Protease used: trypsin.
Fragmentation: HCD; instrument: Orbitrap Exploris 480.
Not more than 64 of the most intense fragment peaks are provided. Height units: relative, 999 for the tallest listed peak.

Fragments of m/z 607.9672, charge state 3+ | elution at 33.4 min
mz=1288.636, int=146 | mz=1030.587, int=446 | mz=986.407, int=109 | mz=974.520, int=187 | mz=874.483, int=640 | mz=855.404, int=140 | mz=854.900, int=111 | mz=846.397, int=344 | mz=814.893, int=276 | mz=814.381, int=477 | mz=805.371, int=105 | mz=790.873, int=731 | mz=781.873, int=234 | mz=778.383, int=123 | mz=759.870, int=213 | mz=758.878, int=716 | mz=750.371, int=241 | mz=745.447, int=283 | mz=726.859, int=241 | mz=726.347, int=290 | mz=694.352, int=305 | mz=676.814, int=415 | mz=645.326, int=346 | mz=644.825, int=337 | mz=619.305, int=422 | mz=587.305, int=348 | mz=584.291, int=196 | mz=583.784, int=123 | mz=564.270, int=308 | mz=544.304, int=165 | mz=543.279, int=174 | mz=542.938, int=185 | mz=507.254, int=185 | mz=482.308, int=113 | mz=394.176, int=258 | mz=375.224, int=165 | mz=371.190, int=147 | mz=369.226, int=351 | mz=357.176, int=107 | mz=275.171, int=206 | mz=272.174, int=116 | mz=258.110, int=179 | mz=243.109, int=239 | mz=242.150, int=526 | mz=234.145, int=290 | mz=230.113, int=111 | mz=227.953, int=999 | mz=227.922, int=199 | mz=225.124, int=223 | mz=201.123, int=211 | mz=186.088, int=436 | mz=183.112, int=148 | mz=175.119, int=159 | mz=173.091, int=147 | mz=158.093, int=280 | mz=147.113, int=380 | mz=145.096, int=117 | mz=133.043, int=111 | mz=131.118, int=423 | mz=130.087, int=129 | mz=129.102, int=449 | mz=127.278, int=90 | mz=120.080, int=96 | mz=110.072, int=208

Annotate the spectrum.
147.113 [y1 +K], 234.145 [y2 +S], 394.176 [y3 +C[Carbamidomethyl]], 507.254 [y4 +I], 778.383 [y6 +RD], 583.784 [y9^2 +QM[Oxidation]L], 619.305 [y10^2 +A], 676.814 [y11^2 +D], 726.347 [y12^2 +V], 790.873 [y13^2 +E], 854.900 [y14^2 +Q], 242.150 [b2 +IQ], 371.190 [b3 +E], 129.102 [y1-H2O], 130.087 [y1-NH3], 587.305 [y10-CH4SO^2], 694.352 [y12-CH4SO^2], 781.873 [y13-H2O^2], 846.397 [y14-NH3^2], 225.124 [b2-NH3], 357.176 [int. QEV], 133.043 [imm. C(cam)], 855.404 [y14^2+i]

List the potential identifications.
1) IQEVDAQM[Oxidation]LRDIC[Carbamidomethyl]SK	secure, 99%
Another precursor seems to contribute: NAGVEGSLIVEK, charge 2, m/z 608.33; its peaks: 186.088 [b2], 243.109 [b3], 375.224 [y3], 745.447 [y7], 874.483 [y8]